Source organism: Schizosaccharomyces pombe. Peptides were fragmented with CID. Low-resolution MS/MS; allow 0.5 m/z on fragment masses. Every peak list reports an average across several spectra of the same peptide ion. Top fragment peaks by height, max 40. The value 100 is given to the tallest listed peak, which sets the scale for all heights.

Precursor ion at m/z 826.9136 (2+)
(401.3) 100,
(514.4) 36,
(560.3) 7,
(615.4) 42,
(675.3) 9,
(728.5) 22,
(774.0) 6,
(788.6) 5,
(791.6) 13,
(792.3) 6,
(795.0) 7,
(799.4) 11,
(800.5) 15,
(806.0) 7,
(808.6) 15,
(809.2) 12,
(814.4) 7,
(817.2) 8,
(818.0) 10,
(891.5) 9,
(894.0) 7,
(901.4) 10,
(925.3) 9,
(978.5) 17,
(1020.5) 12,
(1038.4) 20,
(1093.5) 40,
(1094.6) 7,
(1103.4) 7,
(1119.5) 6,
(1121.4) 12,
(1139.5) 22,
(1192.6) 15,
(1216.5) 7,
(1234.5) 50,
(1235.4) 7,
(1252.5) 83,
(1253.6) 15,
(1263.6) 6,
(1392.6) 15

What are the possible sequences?
#1 LM(ox)EAVDSYITLPER (secure)

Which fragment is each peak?
y3 401.3, b11 1252.5, b11-H2O 1234.5, y5 615.4, y9 1093.5, y4 514.4, b10 1139.5, y6 728.5, b9 1038.4, y8 978.5, y10 1192.6, b11 isotope 1253.6, y12 1392.6, b10-H2O 1121.4, b9-H2O 1020.5, p-H2O^2+ 818.0, b8 925.3, b6 675.3, y7 891.5, b11-H2O isotope 1235.4, y9 isotope 1094.6, b5 560.3, y11 1263.6

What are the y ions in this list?
y3, y4, y5, y6, y7, y8, y9, y10, y11 and y12.

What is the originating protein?
Elongation factor Tu, mitochondrial (tuf1, Q9Y700), residues 234 to 247.

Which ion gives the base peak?
m/z 401.3 is due to y3, that is, the last 3 residues (PER), charge 1+.

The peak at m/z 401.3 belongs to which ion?
The peak at m/z 401.3 belongs to y3, i.e. the last 3 residues (PER), charge 1+.